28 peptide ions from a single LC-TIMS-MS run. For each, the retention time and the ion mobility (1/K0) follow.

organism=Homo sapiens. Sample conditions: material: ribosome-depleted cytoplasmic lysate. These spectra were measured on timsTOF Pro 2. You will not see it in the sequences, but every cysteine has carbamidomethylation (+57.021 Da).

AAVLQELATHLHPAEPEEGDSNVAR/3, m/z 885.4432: 73.0 min, 1/K0 1.064
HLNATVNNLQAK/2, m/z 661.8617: 25.4 min, 1/K0 0.954
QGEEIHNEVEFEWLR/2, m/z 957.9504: 75.4 min, 1/K0 1.124
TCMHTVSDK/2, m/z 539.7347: 9.4 min, 1/K0 0.850
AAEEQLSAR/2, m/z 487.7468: 15.5 min, 1/K0 0.784
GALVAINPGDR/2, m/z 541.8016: 49.6 min, 1/K0 0.874
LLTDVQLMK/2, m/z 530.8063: 67.6 min, 1/K0 0.843
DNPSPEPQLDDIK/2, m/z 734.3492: 52.9 min, 1/K0 0.976
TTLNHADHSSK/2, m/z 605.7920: 6.9 min, 1/K0 0.923
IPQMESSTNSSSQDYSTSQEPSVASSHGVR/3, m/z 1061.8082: 44.8 min, 1/K0 1.043
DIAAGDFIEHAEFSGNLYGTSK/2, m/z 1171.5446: 86.5 min, 1/K0 1.244
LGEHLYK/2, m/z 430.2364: 20.2 min, 1/K0 0.790
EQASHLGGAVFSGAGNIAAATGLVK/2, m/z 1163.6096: 83.7 min, 1/K0 1.291
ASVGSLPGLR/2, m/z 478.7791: 52.8 min, 1/K0 0.809
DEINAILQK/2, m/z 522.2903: 58.5 min, 1/K0 0.850
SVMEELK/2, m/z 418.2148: 34.7 min, 1/K0 0.765
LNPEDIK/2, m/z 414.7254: 30.1 min, 1/K0 0.751
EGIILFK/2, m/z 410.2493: 70.6 min, 1/K0 0.741
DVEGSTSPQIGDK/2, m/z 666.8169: 27.2 min, 1/K0 0.905
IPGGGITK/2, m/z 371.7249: 21.4 min, 1/K0 0.710
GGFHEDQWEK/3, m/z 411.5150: 26.4 min, 1/K0 0.700
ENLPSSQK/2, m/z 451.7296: 12.1 min, 1/K0 0.781
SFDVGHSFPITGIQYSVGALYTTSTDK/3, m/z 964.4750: 102.3 min, 1/K0 1.000
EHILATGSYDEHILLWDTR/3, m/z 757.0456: 78.2 min, 1/K0 0.938
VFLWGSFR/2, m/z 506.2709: 85.6 min, 1/K0 0.831
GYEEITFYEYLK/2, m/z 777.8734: 89.4 min, 1/K0 1.066
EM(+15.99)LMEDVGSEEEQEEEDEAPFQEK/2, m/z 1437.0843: 68.6 min, 1/K0 1.315
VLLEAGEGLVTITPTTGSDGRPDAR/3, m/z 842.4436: 79.1 min, 1/K0 0.969